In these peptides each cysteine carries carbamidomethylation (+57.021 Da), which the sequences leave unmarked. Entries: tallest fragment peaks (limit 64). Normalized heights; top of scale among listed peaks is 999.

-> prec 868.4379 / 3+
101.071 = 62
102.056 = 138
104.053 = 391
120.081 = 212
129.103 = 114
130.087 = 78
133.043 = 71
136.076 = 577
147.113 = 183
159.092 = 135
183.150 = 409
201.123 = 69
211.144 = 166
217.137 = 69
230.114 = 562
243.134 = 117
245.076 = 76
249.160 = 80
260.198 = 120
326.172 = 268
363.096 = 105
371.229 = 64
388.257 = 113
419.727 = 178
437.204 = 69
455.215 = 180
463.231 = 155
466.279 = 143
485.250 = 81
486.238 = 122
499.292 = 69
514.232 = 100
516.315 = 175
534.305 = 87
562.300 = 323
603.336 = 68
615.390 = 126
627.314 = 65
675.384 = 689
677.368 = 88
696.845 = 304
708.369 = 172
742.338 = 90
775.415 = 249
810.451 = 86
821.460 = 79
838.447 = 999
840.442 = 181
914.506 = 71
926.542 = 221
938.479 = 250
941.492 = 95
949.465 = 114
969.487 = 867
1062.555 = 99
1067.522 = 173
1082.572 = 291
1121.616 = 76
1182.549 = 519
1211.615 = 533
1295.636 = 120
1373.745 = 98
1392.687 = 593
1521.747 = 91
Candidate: [+26.0157]-HGLEVIYMIEPIDEYCVQQLK 0.45; else something else 0.55
Identified fragments: 147.113 is y1, 260.198 is y2, 388.257 is y3, 516.315 is y4, 615.390 is y5, 775.415 is y6, 938.479 is y7, 1067.522 is y8, 1182.549 is y9, 1295.636 is y10, 1392.687 is y11, 696.845 is y11++, 463.231 is b4, 562.300 is b5, 675.384 is b6, 838.447 is b7, 419.727 is b7++, 969.487 is b8, 485.250 is b8++, 1082.572 is b9, 1211.615 is b10, 129.103 is y1-H2O, 130.087 is y1-NH3, 371.229 is y3-NH3, 499.292 is y4-NH3, 534.305 is a5, 810.451 is a7, 941.492 is a8, 183.150 is int. PI-CO, 211.144 is int. PI, 243.134 is int. LE, 245.076 is int. DE, 326.172 is int. PID, 455.215 is int. EPID, 101.071 is immonium Q, 102.056 is immonium E, 104.053 is immonium M, 133.043 is immonium C(cam), 136.076 is immonium Y

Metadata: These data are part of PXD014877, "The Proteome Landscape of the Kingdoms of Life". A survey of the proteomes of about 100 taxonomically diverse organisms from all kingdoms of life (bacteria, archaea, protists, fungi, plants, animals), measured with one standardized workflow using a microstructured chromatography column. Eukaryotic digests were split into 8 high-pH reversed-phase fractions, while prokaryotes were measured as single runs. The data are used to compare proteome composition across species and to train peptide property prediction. Sample details: organism: Gallus gallus; fraction: high-pH fraction 7. Proteolytic enzyme: trypsin. For these measurements the instrument was Q Exactive and fragmentation was done by HCD.